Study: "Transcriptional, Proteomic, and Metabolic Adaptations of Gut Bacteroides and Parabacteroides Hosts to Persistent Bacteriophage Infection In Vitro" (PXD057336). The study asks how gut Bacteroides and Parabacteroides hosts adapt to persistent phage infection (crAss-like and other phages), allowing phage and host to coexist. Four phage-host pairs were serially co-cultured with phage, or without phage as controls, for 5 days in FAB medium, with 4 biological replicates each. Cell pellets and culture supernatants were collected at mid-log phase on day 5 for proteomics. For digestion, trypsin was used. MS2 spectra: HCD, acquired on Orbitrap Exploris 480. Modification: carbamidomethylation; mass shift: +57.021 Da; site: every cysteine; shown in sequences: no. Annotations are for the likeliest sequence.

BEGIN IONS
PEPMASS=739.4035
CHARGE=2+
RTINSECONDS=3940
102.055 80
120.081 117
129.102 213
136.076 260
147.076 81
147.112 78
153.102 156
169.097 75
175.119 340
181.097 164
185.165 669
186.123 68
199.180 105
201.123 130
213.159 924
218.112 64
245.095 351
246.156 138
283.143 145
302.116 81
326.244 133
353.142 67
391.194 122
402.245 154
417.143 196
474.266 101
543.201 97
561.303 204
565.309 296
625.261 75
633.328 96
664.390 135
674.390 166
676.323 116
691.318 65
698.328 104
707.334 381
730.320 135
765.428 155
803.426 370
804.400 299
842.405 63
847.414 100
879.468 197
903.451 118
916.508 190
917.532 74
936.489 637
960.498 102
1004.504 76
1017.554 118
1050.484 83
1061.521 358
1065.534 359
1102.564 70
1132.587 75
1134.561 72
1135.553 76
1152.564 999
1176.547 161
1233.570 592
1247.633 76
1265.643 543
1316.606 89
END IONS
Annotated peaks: 175.119 y1 +R, 246.156 y2 +A, 402.245 y4 +GV, 565.309 y5 +Y, 765.428 y7 +TV, 879.468 y8 +N, 936.489 y9 +G, 1065.534 y10 +E, 1152.564 y11 +S, 1265.643 y12 +L, 633.328 y12²⁺, 213.159 b2 +VL, 326.244 b3 +L, 1134.561 y11-H2O, 1247.633 y12-H2O, 185.165 a2, 201.123 internal-LS, 102.055 imm(E), 136.076 imm(Y)
Possible identities:
1. VLLSEGNTVYGVAR [99%]
Modified residues: none; Chemical formula: C65H108N18O21; Calculated monoisotopic mass: 1476.7936 Da; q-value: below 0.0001; Organism: Bacteroides intestinalis; Observed mass: 1476.792 Da